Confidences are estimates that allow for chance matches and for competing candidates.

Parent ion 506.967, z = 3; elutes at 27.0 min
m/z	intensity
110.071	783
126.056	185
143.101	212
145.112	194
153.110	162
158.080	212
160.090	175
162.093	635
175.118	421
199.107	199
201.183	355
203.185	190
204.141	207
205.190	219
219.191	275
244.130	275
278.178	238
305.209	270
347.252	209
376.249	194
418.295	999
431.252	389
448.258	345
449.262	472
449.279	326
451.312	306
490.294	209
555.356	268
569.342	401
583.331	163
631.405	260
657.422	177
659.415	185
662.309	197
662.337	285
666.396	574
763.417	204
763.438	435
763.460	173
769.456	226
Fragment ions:
y1	175.118
y5	569.342
y6	666.396
y7	763.438
b2	449.262
b4	659.415
b2-H2O	431.252
a4	631.405
Putative peptide: (+304.21)-SGPLPPPPPISR - 99%
Chemical formula: C63[13C]7H115N18[15N]O18
Intensity explained: 26%
Bonds covered: 6 of 11
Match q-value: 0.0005
Taxon: Felis catus
Neutral mass: 1517.879 Da
Order taken from the database: S1-G2, P3-L4, P8-S11

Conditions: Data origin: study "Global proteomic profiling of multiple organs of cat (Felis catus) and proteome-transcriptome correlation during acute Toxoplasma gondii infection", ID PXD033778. Material from Felis catus was analysed. The sample: time: 7 days post-infection. Cleaved with trypsin. Acquisition instrument: TripleTOF 5600.